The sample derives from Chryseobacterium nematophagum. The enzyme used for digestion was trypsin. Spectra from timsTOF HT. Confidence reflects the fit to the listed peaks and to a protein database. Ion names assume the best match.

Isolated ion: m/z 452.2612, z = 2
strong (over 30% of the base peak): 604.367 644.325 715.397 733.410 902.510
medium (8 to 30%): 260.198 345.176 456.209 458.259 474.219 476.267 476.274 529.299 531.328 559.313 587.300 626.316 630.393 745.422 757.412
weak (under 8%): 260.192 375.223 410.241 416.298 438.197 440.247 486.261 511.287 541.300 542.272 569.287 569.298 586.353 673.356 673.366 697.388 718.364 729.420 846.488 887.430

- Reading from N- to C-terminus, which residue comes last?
  Lysine, written K.

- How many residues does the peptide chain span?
  Peptide length = 8 residues.

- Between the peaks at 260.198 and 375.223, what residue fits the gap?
  A residue mass of 115.027, that of aspartate (D), matches the observed gap of 115.025.

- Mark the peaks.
  y6 (733.410); b6 (644.325); y6-H2O (715.397); y5 (604.367); y4 (476.274); int EKTD (474.219); y2 (260.198); b6-H2O (626.316); b7 (757.412); y4-H2O (458.259); b5 (529.299); int KTD (345.176); y3 (375.223); y7 (846.488); a7 (729.420); b4-H2O (410.241); b5-H2O (511.287); y5-H2O (586.353)

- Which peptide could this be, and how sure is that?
  GIEKTDIK
Confidence: confident, 99%
Runners-up: none

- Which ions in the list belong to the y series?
  y2, y3, y4, y5, y6 and y7.